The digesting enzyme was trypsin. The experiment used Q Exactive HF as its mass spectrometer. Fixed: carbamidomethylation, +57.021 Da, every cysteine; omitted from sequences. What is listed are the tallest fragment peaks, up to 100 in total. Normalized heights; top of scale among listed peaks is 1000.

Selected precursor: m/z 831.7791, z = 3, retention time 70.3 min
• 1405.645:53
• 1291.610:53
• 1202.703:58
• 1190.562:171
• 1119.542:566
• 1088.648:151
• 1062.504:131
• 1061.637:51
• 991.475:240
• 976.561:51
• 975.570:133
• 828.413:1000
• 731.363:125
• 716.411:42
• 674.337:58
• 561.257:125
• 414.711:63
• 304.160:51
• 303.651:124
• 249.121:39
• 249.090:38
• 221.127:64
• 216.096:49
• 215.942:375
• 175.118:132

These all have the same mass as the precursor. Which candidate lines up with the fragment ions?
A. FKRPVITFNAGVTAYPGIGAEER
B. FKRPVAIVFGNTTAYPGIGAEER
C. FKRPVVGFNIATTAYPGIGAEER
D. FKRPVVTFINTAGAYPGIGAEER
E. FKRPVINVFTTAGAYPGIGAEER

FKRPVVTFINTAGAYPGIGAEER, candidate D. Matched b and y ions: 10 for A, 10 for B, 10 for C, 17 for D and 14 for E.

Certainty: 0.99
Explained peaks: 175.118 y(1) | 216.096 internal NT | 221.127 internal TF-CO | 249.121 internal TF | 304.160 y(2) | 414.711 y(8)++ | 561.257 y(5) | 674.337 y(6) | 716.411 b(13)++ | 731.363 y(7) | 828.413 y(8) | 975.570 b(8) | 991.475 y(9) | 1062.504 y(10) | 1088.648 b(9) | 1119.542 y(11) | 1190.562 y(12) | 1202.703 b(10) | 1291.610 y(13) | 1405.645 y(14)